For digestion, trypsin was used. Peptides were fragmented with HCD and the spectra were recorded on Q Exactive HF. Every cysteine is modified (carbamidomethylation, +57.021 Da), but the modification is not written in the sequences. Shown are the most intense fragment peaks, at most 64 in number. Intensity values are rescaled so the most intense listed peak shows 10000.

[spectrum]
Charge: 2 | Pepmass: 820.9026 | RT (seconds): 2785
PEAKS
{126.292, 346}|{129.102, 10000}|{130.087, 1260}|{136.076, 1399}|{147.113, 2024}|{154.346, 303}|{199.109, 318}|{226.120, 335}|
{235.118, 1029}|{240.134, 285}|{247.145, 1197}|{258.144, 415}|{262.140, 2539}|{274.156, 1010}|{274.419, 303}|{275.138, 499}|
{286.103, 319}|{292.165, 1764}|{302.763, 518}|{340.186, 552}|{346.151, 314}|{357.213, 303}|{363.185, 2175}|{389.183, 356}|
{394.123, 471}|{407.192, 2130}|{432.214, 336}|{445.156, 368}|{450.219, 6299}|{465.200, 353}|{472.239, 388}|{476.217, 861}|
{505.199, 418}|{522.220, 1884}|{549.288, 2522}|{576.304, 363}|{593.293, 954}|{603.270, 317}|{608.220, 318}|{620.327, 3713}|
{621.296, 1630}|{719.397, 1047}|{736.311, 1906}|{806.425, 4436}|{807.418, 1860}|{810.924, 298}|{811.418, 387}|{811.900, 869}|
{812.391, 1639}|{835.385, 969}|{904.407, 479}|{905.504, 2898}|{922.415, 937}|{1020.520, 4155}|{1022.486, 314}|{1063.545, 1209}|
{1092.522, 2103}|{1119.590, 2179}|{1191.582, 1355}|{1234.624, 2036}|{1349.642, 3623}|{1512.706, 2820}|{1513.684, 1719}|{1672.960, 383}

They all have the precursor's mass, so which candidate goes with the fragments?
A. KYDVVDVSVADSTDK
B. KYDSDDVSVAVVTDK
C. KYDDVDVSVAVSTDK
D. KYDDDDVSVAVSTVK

C

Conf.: firm
Peak identities:
  129.102 y1-H2O
  130.087 y1-NH3
  136.076 immonium Y
  147.113 y1
  240.134 internal SVA-H2O
  258.144 internal SVA
  262.140 y2
  274.156 b2-H2O
  275.138 b2-NH3
  292.165 b2
  357.213 internal VSVA
  363.185 y3
  389.183 b3-H2O
  394.123 internal YDD
  407.192 b3
  432.214 y4-H2O
  445.156 internal DDVD
  450.219 y4
  522.220 b4
  549.288 y5
  620.327 y6
  719.397 y7
  736.311 b6
  806.425 y8
  811.900 precursor-H2O++
  812.391 precursor-NH3++
  835.385 b7
  904.407 b8-H2O
  922.415 b8
  1020.520 y10
  1092.522 b10
  1119.590 y11
  1191.582 b11
  1234.624 y12
  1349.642 y13
  1512.706 y14